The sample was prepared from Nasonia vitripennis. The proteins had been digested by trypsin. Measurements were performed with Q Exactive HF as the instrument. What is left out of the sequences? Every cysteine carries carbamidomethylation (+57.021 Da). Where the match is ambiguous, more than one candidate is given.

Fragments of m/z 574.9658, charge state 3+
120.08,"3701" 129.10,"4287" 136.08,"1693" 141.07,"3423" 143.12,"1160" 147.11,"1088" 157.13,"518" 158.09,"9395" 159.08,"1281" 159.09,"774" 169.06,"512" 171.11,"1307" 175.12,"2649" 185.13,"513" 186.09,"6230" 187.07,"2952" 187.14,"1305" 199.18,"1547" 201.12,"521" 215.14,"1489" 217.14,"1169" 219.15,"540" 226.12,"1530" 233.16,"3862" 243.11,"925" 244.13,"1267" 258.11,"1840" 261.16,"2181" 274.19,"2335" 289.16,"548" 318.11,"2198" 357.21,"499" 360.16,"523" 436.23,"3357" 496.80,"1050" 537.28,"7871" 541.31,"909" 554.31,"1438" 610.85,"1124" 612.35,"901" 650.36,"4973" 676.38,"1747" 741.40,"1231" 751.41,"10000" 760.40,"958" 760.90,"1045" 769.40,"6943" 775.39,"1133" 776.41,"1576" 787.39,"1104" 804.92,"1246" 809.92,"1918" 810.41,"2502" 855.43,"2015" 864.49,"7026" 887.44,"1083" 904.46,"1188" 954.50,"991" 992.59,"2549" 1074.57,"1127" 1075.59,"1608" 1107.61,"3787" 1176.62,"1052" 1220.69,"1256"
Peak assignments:
m/z 175.12: y1+
m/z 289.16: y2+
m/z 436.23: y3+
m/z 537.28: y4+
m/z 650.36: y5+
m/z 751.41: y6+
m/z 864.49: y7+
m/z 992.59: y8+
m/z 496.80: y8++
m/z 1107.61: y9+
m/z 554.31: y9++
m/z 1220.69: y10+
m/z 610.85: y10++
m/z 676.38: y11++
m/z 769.40: y13++
m/z 804.92: y14++
m/z 186.09: b2+
m/z 243.11: b3+
m/z 760.40: y13-H2O++
m/z 760.90: y13-NH3++
m/z 169.06: b2-NH3+
m/z 158.09: a2+
m/z 159.08: internal GE-CO
m/z 187.07: internal GE
m/z 187.14: internal LT-CO
m/z 215.14: internal LT
m/z 244.13: internal DK
m/z 258.11: internal AGE
m/z 318.11: internal GEM
m/z 357.21: internal IDK
m/z 360.16: internal MID
m/z 120.08: imm F
Sequences that fit: {"NAGEMIDKLTLTFNR": 0.99}
Molecular formula: C74H123N21O24S; Theoretical neutral mass: 1721.8771 Da; Precursor error: -0.9 ppm; Matched intensity: 66%; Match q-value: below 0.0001; Protein: ATP synthase subunit gamma (100115633, A0A7M6UG97); Protein positions: 261-275; Taxon: Nasonia vitripennis; Precursor neutral mass: 1721.876 Da